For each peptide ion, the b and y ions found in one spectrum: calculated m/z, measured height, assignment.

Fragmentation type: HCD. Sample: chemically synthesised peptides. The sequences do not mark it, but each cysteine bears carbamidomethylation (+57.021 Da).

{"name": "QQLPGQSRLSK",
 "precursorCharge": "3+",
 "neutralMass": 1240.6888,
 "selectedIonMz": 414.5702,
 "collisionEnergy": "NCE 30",
 "mz_values": [147.113, 234.145, 257.124, 347.229, 359.714, 370.208, 388.225, 436.751, 493.293, 503.330, 548.299, 590.362, 718.421, 775.442, 872.495],
 "intensity_values": [7.0, 3.0, 3.0, 1.0, 2.0, 1.0, 10.0, 100.0, 11.0, 2.0, 7.0, 10.0, 7.0, 24.0, 6.0],
 "assignment": ["y1", "y2", "b2", "y3", "y6^2+", "b3", "y7^2+", "y8^2+", "y9^2+", "y4", "b10^2+", "y5", "y6", "y7", "y8"]}

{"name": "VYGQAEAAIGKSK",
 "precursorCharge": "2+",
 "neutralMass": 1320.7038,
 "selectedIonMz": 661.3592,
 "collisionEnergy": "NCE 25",
 "mz_values": [147.113, 234.145, 263.139, 320.160, 362.240, 419.261, 448.219, 501.783, 519.256, 530.293, 532.345, 603.382, 611.825, 674.420, 790.373, 803.462, 874.499, 903.457, 1002.558, 1059.579],
 "intensity_values": [4.0, 16.0, 35.0, 6.0, 6.0, 29.0, 15.0, 6.0, 5.0, 100.0, 13.0, 9.0, 87.0, 25.0, 5.0, 33.0, 56.0, 14.0, 6.0, 98.0],
 "assignment": ["y1", "y2", "b2", "b3", "y3", "y4", "b4", "y10^2+", "b5", "y11^2+", "y5", "y6", "y12^2+", "y7", "b8", "y8", "y9", "b9", "y10", "y11"]}

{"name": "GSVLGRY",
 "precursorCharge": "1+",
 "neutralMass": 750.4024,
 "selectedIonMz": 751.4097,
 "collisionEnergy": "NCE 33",
 "mz_values": [182.081, 244.129, 338.182, 357.213, 395.204, 508.288, 570.336],
 "intensity_values": [10.4, 59.7, 7.8, 33.8, 10.4, 11.7, 100.0],
 "assignment": ["y1", "b3", "y2", "b4", "y3", "y4", "b6"]}

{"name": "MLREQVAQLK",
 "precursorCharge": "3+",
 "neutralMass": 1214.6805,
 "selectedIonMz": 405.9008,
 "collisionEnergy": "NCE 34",
 "mz_values": [147.113, 245.132, 260.197, 388.255, 401.233, 459.293, 486.285, 530.276, 542.827, 558.361, 658.334, 815.462, 828.440],
 "intensity_values": [100.0, 6.0, 66.0, 12.0, 8.0, 65.0, 31.0, 12.0, 85.0, 17.0, 45.0, 6.0, 7.0],
 "assignment": ["y1", "b2", "y2", "y3", "b3", "y4", "y8^2+", "b4", "y9^2+", "y5", "b5", "y7", "b7"]}

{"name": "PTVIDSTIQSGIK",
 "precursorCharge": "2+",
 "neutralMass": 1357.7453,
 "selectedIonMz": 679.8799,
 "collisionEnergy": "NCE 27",
 "mz_values": [147.113, 199.108, 298.176, 317.218, 404.250, 411.260, 526.287, 531.295, 532.309, 613.319, 645.393, 714.367, 746.441, 827.451, 833.473, 948.500, 955.509, 1061.584, 1099.563, 1160.652, 1261.700],
 "intensity_values": [7.0, 52.0, 56.0, 4.0, 16.0, 20.0, 21.0, 2.0, 11.0, 3.0, 10.0, 10.0, 13.0, 2.0, 36.0, 100.0, 2.0, 95.0, 2.0, 58.0, 27.0],
 "assignment": ["y1", "b2", "b3", "y3", "y4", "b4", "b5", "y10^2+", "y5", "b6", "y6", "b7", "y7", "b8", "y8", "y9", "b9", "y10", "b11", "y11", "y12"]}

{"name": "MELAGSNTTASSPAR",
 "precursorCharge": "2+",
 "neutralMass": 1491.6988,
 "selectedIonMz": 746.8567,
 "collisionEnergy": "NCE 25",
 "mz_values": [175.119, 261.090, 343.209, 374.174, 430.241, 445.212, 502.233, 517.273, 560.273, 588.310, 589.265, 616.815, 681.336, 689.358, 790.405, 804.356, 904.448, 976.440, 991.480, 1048.502, 1063.472, 1119.539, 1150.505, 1232.623],
 "intensity_values": [3.3, 70.0, 23.3, 63.3, 23.3, 30.0, 6.7, 26.7, 6.7, 23.3, 3.3, 60.0, 3.3, 26.7, 26.7, 6.7, 30.0, 3.3, 23.3, 100.0, 6.7, 60.0, 3.3, 23.3],
 "assignment": ["y1", "b2", "y3", "b3", "y4", "b4", "b5", "y5", "y12^2+", "y6", "b6", "y13^2+", "y14^2+", "y7", "y8", "b8", "y9", "b10", "y10", "y11", "b11", "y12", "b12", "y13"]}

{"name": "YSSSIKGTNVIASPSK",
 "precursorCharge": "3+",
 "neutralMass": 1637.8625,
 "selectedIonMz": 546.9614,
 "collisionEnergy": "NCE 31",
 "mz_values": [147.113, 234.145, 251.103, 301.679, 331.198, 418.230, 469.733, 487.269, 489.267, 519.267, 551.317, 602.351, 607.859, 651.375, 666.346, 694.891, 701.419, 723.367, 738.407, 815.462, 824.415, 916.510, 938.458, 973.531, 1037.526, 1101.626],
 "intensity_values": [11.0, 10.0, 43.0, 5.0, 93.0, 52.0, 5.0, 1.0, 99.0, 3.0, 37.0, 90.0, 11.0, 17.0, 1.0, 100.0, 14.0, 2.0, 98.0, 8.0, 4.0, 7.0, 38.0, 67.0, 23.0, 22.0],
 "assignment": ["y1", "y2", "b2", "y6^2+", "y3", "y4", "b9^2+", "y10^2+", "y5", "b10^2+", "y11^2+", "y6", "y12^2+", "y13^2+", "b6", "y14^2+", "y7", "b7", "y15^2+", "y8", "b8", "y9", "b9", "y10", "b10", "y11"]}

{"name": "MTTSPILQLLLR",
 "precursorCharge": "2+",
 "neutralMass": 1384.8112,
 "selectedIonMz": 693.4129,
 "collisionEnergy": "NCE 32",
 "mz_values": [175.119, 233.095, 288.203, 401.287, 483.329, 514.371, 526.845, 642.430, 755.514, 868.598, 965.651, 1052.683, 1153.730, 1254.778],
 "intensity_values": [15.0, 14.0, 3.0, 4.0, 23.0, 7.0, 3.0, 22.0, 30.0, 15.0, 100.0, 25.0, 31.0, 7.0],
 "assignment": ["y1", "b2", "y2", "y3", "y8^2+", "y4", "y9^2+", "y5", "y6", "y7", "y8", "y9", "y10", "y11"]}

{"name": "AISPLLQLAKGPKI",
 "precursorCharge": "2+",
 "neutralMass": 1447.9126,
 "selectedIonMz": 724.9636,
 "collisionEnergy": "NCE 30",
 "mz_values": [132.102, 185.128, 260.197, 272.160, 414.271, 482.297, 484.319, 540.861, 542.366, 589.387, 595.381, 613.403, 632.903, 689.445, 723.440, 726.487, 836.524, 854.546, 967.630, 1080.714, 1177.767, 1264.799],
 "intensity_values": [5.0, 24.0, 2.0, 15.0, 15.0, 6.0, 3.0, 7.0, 9.0, 100.0, 6.0, 15.0, 87.0, 4.0, 7.0, 15.0, 6.0, 15.0, 16.0, 7.0, 29.0, 17.0],
 "assignment": ["y1", "b2", "y2", "b3", "y4", "b5", "y9^2+", "y10^2+", "y5", "y11^2+", "b6", "y6", "y12^2+", "y13^2+", "b7", "y7", "b8", "y8", "y9", "y10", "y11", "y12"]}

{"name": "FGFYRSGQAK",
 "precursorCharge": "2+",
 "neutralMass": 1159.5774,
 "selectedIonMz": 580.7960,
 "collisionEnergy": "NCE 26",
 "mz_values": [147.113, 205.097, 218.150, 352.166, 403.230, 405.217, 472.225, 478.751, 490.262, 507.262, 646.363, 671.330, 758.362, 809.426, 815.383, 943.442, 956.495, 1013.516, 1014.479],
 "intensity_values": [100.0, 19.0, 38.0, 9.0, 5.0, 6.0, 6.0, 37.0, 13.0, 54.0, 9.0, 8.0, 5.0, 17.0, 6.0, 39.0, 16.0, 53.0, 53.0],
 "assignment": ["y1", "b2", "y2", "b3", "y4", "y7^2+", "b8^2+", "y8^2+", "y5", "y9^2+", "y6", "b5", "b6", "y7", "b7", "b8", "y8", "y9", "b9"]}

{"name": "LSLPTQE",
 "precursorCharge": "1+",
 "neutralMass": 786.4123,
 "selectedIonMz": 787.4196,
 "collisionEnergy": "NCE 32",
 "mz_values": [201.123, 276.119, 314.207, 377.167, 474.219, 587.304],
 "intensity_values": [2.0, 29.0, 2.0, 15.0, 100.0, 13.0],
 "assignment": ["b2", "y2", "b3", "y3", "y4", "y5"]}